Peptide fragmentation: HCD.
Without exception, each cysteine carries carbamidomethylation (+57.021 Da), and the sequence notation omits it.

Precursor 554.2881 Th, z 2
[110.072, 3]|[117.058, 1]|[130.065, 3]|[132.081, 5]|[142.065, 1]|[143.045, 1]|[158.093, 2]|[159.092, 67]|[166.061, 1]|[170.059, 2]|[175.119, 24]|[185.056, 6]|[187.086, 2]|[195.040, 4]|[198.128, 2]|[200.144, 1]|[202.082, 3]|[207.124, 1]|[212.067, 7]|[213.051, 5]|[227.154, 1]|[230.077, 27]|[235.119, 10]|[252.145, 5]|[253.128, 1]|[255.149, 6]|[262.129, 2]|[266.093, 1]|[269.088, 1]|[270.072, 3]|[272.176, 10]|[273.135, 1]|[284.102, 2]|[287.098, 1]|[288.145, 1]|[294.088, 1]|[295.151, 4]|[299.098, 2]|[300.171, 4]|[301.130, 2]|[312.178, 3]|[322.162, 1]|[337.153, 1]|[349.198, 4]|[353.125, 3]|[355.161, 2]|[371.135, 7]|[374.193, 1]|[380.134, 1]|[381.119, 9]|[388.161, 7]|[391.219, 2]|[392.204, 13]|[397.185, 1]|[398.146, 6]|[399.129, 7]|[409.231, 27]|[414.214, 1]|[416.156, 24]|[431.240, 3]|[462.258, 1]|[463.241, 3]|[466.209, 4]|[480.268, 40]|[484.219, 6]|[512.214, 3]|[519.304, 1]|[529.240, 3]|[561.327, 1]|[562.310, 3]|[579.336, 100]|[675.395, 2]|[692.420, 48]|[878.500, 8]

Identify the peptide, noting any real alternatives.
DNWIVAPHR
Probability: 99%

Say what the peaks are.
175.12 y1
312.18 y2
409.23 y3
480.27 y4
579.34 y5
692.42 y6
878.50 y7
230.08 b2
416.16 b3
529.24 b4
158.09 y1-NH3
295.15 y2-NH3
391.22 y3-H2O
392.20 y3-NH3
462.26 y4-H2O
463.24 y4-NH3
562.31 y5-NH3
675.40 y6-NH3
431.24 y7-NH3²⁺
212.07 b2-H2O
213.05 b2-NH3
398.15 b3-H2O
399.13 b3-NH3
512.21 b4-NH3
202.08 a2
388.16 a3
207.12 int(PH-CO)
235.12 int(PH)
272.18 int(WI-CO)
273.14 int(NW-CO)
300.17 int(WI)
301.13 int(NW)
414.21 int(NWI)
110.07 Imm-H
159.09 Imm-W

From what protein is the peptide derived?
Growth/differentiation factor 9 (GDF9, O60383), residues 368 to 376.

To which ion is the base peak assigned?
The annotation at m/z 579.336 is y5, which stands for the last 5 residues (VAPHR), charge 1+.